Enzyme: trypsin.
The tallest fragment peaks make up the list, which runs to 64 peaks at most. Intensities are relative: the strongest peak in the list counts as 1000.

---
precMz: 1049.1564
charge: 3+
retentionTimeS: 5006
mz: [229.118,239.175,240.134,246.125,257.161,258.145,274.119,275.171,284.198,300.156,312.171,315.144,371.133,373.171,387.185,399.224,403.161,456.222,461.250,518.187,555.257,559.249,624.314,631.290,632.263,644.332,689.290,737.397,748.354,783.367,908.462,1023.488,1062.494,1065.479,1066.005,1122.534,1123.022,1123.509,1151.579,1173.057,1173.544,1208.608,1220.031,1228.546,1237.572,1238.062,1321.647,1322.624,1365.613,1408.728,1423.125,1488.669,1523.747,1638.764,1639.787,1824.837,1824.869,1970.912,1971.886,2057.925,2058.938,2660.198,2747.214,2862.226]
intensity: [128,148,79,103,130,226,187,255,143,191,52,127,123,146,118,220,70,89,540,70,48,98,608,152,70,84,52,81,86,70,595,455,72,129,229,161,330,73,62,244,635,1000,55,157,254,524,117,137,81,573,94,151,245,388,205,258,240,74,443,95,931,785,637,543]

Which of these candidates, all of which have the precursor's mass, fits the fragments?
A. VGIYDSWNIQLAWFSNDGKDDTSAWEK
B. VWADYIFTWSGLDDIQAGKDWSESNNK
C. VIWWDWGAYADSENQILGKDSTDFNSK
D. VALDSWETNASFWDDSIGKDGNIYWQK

D

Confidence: confident, 99%
Peak annotations:
- 275.171: y2 +QK
- 461.250: y3 +W
- 624.314: y4 +Y
- 737.397: y5 +I
- 908.462: y7 +GN
- 1023.488: y8 +D
- 1151.579: y9 +K
- 1208.608: y10 +G
- 1408.728: y12 +SI
- 1523.747: y13 +D
- 1638.764: y14 +D
- 1824.869: y15 +W
- 1971.886: y16 +F
- 2058.938: y17 +S
- 1065.479: y18²⁺ +A
- 1122.534: y19²⁺ +N
- 1173.057: y20²⁺ +T
- 1237.572: y21²⁺ +E
- 2660.198: y22 +W
- 2747.214: y23 +S
- 2862.226: y24 +D
- 284.198: b3 +VAL
- 399.224: b4 +D
- 257.161: y2-H2O
- 258.145: y2-NH3
- 1228.546: y21-H2O²⁺
- 1365.613: y23-NH3²⁺
- 1423.125: y24-NH3²⁺
- 783.367: b7-H2O
- 229.118: int. LD
- 246.125: int. SW-CO
- 274.119: int. SW
- 300.156: int. ALD
- 315.144: int. WQ
- 373.171: int. DSIG
- 387.185: int. ALDS
- 403.161: int. SWE
- 518.187: int. DSWE
- 1238.062: y21²⁺+i